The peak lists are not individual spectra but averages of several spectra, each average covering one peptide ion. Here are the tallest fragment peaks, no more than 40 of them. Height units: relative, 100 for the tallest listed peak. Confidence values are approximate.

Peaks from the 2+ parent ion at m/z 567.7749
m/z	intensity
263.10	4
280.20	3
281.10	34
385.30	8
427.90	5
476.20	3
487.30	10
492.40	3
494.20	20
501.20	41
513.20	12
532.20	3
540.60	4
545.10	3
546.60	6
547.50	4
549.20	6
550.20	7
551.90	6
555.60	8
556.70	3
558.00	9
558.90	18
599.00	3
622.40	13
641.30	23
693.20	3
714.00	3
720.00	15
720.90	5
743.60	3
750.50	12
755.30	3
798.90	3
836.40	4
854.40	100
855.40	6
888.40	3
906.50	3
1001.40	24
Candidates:
1. DIGVGAQNVFD [0.99]
PTMs: none
Formula: C49H75N13O18
Monoisotopic mass: 1133.5353 Da
Intensity explained: 66%
Cleavages seen: 8 of 10
Residues the ladder does not order: D1-I2, G3-V4
Interpreted peaks: 263.10: y2-H2O+ | 281.10: y2+ | 385.30: b4+ | 476.20: y4-H2O+ | 494.20: y4+ | 513.20: b6+ | 558.90: precursor-H2O++ | 622.40: y5+ | 641.30: b7+ | 693.20: y6+ | 750.50: y7+ | 755.30: b8+ | 836.40: b9-H2O+ | 854.40: b9+ | 855.40: b9+ 13C | 888.40: y9-H2O+ | 906.50: y9+ | 1001.40: b10+

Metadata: organism=Schizosaccharomyces pombe. MS2 fragmentation method: CID. Fragment masses are of low resolution, good to about 0.5 m/z.